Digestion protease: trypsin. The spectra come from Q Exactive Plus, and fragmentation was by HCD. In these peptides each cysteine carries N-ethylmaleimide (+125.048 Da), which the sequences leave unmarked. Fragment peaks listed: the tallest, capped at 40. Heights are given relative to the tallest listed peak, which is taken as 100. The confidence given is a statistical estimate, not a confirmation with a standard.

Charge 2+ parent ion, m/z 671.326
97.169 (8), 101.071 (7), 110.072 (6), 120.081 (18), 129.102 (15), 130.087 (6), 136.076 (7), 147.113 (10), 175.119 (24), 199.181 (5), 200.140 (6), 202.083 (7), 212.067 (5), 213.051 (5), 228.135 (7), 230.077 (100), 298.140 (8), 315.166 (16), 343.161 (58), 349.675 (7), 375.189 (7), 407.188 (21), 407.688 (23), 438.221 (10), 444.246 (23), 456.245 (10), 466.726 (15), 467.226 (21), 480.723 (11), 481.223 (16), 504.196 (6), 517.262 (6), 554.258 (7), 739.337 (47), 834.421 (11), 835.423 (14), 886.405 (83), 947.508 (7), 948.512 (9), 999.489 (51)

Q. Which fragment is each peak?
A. immonium Q (101.071), immonium F (120.081), immonium Y (136.076), y1 (175.119), internal-NI-28 (200.140), a2 (202.083), b2-18 (212.067), b2-17 (213.051), internal-NI (228.135), b2 (230.077), a3 (315.166), b3 (343.161), b4 (456.245), y4 (554.258), y6 (739.337), y7 (886.405), y8 (999.489)

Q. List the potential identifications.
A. DNILFGQTYDR [0.99]

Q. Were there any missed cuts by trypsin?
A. None were missed.

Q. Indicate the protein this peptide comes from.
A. ABC-type glutathione-S-conjugate transporter (MRP, Q7KTC0), residues 727 to 737.

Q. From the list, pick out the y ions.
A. y1, y4, y6, y7 and y8.